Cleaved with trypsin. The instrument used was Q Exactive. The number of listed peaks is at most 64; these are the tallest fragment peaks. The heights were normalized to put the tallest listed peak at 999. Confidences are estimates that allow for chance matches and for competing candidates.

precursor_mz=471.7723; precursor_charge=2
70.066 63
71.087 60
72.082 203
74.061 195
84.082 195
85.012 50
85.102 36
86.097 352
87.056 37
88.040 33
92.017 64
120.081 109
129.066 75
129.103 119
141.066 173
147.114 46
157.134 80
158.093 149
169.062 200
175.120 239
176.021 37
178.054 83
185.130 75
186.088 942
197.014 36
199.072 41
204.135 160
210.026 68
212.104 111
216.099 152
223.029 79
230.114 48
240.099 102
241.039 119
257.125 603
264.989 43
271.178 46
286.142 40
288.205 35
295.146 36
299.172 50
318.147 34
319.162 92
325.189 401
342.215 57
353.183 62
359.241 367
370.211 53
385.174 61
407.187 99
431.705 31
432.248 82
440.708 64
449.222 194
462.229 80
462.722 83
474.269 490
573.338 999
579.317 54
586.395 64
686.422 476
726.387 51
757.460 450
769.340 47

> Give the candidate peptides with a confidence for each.
ANALVDALR
Assignment confidence: 99%
Could also be: none close

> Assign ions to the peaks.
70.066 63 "?"
71.087 60 "?"
72.082 203 "imm(V)"
74.061 195 "?"
84.082 195 "?"
85.012 50 "?"
85.102 36 "?"
86.097 352 "imm(L/I)"
87.056 37 "imm(N)"
88.040 33 "imm(D)"
92.017 64 "?"
120.081 109 "?"
129.066 75 "?"
129.103 119 "?"
141.066 173 "?"
147.114 46 "?"
157.134 80 "int. AL-CO"
158.093 149 "a_2"
169.062 200 "b_2-NH3"
175.120 239 "y_1"
176.021 37 "?"
178.054 83 "?"
185.130 75 "int. AL"
186.088 942 "b_2"
197.014 36 "?"
199.072 41 "?"
204.135 160 "?"
210.026 68 "?"
212.104 111 "?"
216.099 152 "?"
223.029 79 "?"
230.114 48 "?"
240.099 102 "b_3-NH3"
241.039 119 "?"
257.125 603 "b_3"
264.989 43 "?"
271.178 46 "y_2-NH3"
286.142 40 "int. VDA"
288.205 35 "y_2"
295.146 36 "?"
299.172 50 "int. NAL"
318.147 34 "?"
319.162 92 "?"
325.189 401 "?"
342.215 57 "y_3-NH3"
353.183 62 "b_4-NH3"
359.241 367 "y_3"
370.211 53 "b_4"
385.174 61 "?"
407.187 99 "?"
431.705 31 "?"
432.248 82 "?"
440.708 64 "?"
449.222 194 "?"
462.229 80 "?"
462.722 83 "?"
474.269 490 "y_4"
573.338 999 "y_5"
579.317 54 "?"
586.395 64 "?"
686.422 476 "y_6"
726.387 51 "?"
757.460 450 "y_7"
769.340 47 "?"

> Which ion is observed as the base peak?
Peak at m/z 573.338, assigned y_5: the last 5 residues (VDALR), charge 1+.

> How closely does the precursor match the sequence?
+0.7 ppm, based on a calculated m/z of 471.7720.

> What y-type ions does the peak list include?
y1, y2, y3, y4, y5, y6 and y7.